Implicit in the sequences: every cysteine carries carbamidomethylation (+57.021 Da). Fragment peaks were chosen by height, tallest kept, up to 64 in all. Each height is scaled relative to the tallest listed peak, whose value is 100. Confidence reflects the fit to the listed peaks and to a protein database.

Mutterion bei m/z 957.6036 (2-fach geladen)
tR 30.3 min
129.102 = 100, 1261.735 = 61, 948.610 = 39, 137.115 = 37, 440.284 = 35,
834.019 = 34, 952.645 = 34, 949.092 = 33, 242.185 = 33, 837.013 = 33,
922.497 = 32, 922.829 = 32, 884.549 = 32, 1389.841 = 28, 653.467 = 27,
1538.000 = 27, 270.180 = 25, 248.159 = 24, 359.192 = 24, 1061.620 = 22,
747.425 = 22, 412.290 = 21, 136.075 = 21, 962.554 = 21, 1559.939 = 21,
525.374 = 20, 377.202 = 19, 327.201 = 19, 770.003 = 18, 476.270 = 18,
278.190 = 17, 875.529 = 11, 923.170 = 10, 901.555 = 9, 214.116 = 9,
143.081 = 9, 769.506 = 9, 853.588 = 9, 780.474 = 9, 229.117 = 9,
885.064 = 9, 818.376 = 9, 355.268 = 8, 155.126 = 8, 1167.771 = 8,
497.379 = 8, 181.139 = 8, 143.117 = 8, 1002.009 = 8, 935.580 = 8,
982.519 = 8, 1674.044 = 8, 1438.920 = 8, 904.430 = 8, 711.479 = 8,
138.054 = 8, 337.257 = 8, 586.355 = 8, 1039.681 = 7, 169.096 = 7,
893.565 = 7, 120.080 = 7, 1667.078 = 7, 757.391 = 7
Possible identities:
#1 IKLGLKSLVSKGTLVQ(deam)TK (confidence 0.50)
#2 IKLGIKSLVSKGTLVQ(deam)TK (confidence 0.50)
Assignments (first sequence): y1-H2O at 129.10; int VQ(deam) at 229.12; b2 at 242.19; y2 at 248.16; b3-H2O at 337.26; b3 at 355.27; y3-H2O at 359.19; y3 at 377.20; b4 at 412.29; y4 at 476.27; a5 at 497.38; b5 at 525.37; b6 at 653.47; y7 at 747.43; b15++ at 769.51; y15++ at 780.47; b16++ at 834.02; y16++ at 837.01; b8 at 853.59; y8 at 875.53; b17++ at 884.55; p-H2O++ at 948.61; p-NH3++ at 949.09; b9 at 952.65; y9 at 962.55; b10 at 1039.68; y10 at 1061.62; b11 at 1167.77; y12 at 1261.74; y13 at 1389.84; b14 at 1438.92; b15 at 1538.00; y15 at 1559.94; b16 at 1667.08

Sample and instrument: Organism of origin: Homo sapiens. Recorded for this sample: material: primary proximal tubular epithelial cells; method: SILAC spike-in (heavy reference), Q Exactive. The method of fragmentation was HCD.